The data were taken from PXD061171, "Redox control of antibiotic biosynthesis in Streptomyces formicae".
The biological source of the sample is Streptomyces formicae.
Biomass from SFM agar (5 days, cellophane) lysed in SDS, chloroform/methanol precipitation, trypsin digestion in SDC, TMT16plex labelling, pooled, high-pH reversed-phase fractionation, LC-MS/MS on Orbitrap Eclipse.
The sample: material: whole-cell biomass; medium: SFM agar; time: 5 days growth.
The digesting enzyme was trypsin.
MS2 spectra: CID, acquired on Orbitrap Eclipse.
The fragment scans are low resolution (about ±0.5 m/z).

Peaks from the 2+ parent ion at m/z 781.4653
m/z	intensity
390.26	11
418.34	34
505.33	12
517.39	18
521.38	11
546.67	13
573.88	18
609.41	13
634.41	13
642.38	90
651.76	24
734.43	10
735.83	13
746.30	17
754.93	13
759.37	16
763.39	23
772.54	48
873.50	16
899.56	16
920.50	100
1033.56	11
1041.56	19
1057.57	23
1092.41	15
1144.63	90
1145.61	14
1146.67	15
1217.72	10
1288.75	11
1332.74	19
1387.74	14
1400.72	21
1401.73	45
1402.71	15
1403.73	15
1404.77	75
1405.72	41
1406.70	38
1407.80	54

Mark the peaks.
y6 = 642.38, y9 +AAD = 899.56, y11 +GT = 1057.57, y12 +S = 1144.63, b1 +[+304.2071]-L = 418.34, b2 +S = 505.33, b5 +GTA = 734.43, b7 +AD = 920.50, b8 +L = 1033.56, b9 +L = 1146.67, b10 +A = 1217.72, b11 +A = 1288.75, b12 +V = 1387.74, a1 = 390.26, precursor-H2O++ = 772.54, y12 isotope = 1145.61

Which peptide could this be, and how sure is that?
[+304.2071]-LSGTAADLLAAVR
Conf.: 99%